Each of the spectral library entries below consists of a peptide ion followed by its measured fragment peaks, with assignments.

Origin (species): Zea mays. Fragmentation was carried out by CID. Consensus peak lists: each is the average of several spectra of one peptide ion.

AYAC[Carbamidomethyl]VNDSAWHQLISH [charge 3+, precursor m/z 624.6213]
[
(703.836,100) y12^2
(784.352,95) y13^2 iso1
(783.853,83) y13^2
(819.367,76) y14^2
(734.384,60) y6
(920.461,37) y7
(774.839,35) y13-H2O^2
(207.107,33) a2
(654.300,33) y11^2
(304.119,27)
(982.420,27)
(306.140,25) b3
(805.888,24)
(492.286,21) int HQLI
(597.323,20) y5
(243.104,19) y2
(516.265,18)
(810.856,18) y14-NH3^2
(671.365,17)
(356.186,17) y3
(1079.544,17)
(938.402,16)
(992.513,13)
(614.249,12)
(700.260,12)
(903.424,11) y7-NH3
(951.468,11)
(839.338,8)
(718.274,8)
(1051.490,7)
]
Assignment confidence: 99%

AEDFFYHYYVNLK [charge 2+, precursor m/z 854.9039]
[
(857.420,100)
(936.481,38) y7
(799.425,29) y6
(1099.545,29) y8
(919.534,27)
(754.852,26) y11^2
(636.361,22) y5
(697.341,22) y10^2
(610.245,21) b5
(316.109,21) b3
(910.363,19) b7
(374.235,19) y3
(463.176,18) b4
(435.179,17) a4
(582.245,17) a5
(1073.419,15) b8
(611.241,10) b5 iso1
(882.367,10) a7
(845.890,10) parent-H2O^2
(1246.606,9) y9
(819.378,8) y12^2
(726.315,8)
(1094.573,8)
(624.304,7)
(1335.552,7) b10
(612.255,6) b5 iso2
(725.303,6) b11^2
(745.306,4)
]
Assignment confidence: 99%

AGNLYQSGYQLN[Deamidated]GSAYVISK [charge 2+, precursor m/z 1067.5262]
[
(939.465,100) y9
(647.306,62) b6
(347.221,42) y3
(519.246,42) b5
(1059.010,40) parent-NH3^2
(630.281,39) b6-NH3
(446.292,36) y4
(734.334,34) b7
(1053.547,32) y10 iso1
(1082.469,31) b10
(954.413,29) b9
(491.252,28) a5
(1052.545,27) y10
(356.185,27) b4
(609.345,26) y5
(890.424,25)
(808.390,24) y15^2
(824.433,24) y8
(1058.501,23) parent-H2O^2
(946.462,23) y17^2
(680.392,19) y6
(1487.707,19) y14
(1180.608,19) y11
(936.420,18) b9-H2O
(502.226,18) b5-NH3
(1034.471,17)
(882.403,17)
(768.426,16)
(328.196,16) a4
(767.420,15) y7
(234.140,14) y2
(1003.994,14)
(690.315,14)
(1135.507,13)
(1400.690,13) y13
(1195.565,13) b11
(672.289,12)
(994.951,12) y18-NH3^2
(1488.730,11) y14 iso1
(1618.784,11)
(1344.669,11)
(1050.010,10)
(791.350,10) b8
(1182.598,10)
(717.321,10) b7-NH3
(474.228,10)
(1615.770,8) y15
(775.334,8)
(889.922,7) y16^2
(602.289,7)
(5.000,1)
]
Assignment confidence: 99%

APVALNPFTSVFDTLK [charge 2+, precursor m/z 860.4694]
[
(800.513,100)
(687.430,79)
(547.161,78)
(1154.594,72) y10
(1014.607,71)
(566.321,69) b6
(588.362,54)
(475.278,51)
(1177.671,50)
(899.579,42)
(418.120,41)
(825.251,39)
(452.279,37) b5
(924.318,36)
(339.196,29) b4
(710.222,28)
(374.112,26)
(652.201,26)
(1268.640,24) y11
(268.161,23) b3
(289.079,21)
(245.072,19)
(521.299,17)
(1306.702,16)
(1037.396,16)
(418.258,15)
(825.441,15) y15^2 iso1
(424.285,15) a5
(549.294,13) b6-NH3
(634.189,12)
(381.242,12) int PVAL
(851.949,12) parent-NH3^2
(529.150,11)
(623.330,11) y5
(476.270,10) y4
(824.939,10) y15^2
(809.426,9) y7
(910.476,9) y8
(436.214,9)
(537.173,8)
(538.324,7) a6
(317.212,6)
(577.798,6) y10^2
(1057.540,6) y9
(722.397,6) y6
(259.088,6)
(996.599,5)
(311.200,5) a4
(496.287,5)
(896.322,5)
(1382.720,5) y12 iso1
(361.236,5) y3
(1381.715,4) y12
]
Assignment confidence: 99%

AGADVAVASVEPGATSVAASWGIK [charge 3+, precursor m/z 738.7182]
[
(732.393,100) y7
(622.826,82) y13^2
(918.491,50) y9
(661.356,43) y6
(831.460,41) y8
(485.227,36) b6
(655.330,34) b8
(1019.538,34) y10
(823.418,27) b10-H2O
(1244.647,25) y13
(724.351,23) b9-H2O
(590.319,21) y5
(585.298,20)
(627.335,20) a8
(742.362,19) b9
(971.474,17)
(315.124,17) b4
(613.820,17) y13-H2O^2
(386.198,15)
(556.297,15)
(556.266,14)
(457.232,13) a6
(1147.598,12) y12
(396.182,12) b5-H2O
]
Assignment confidence: 99%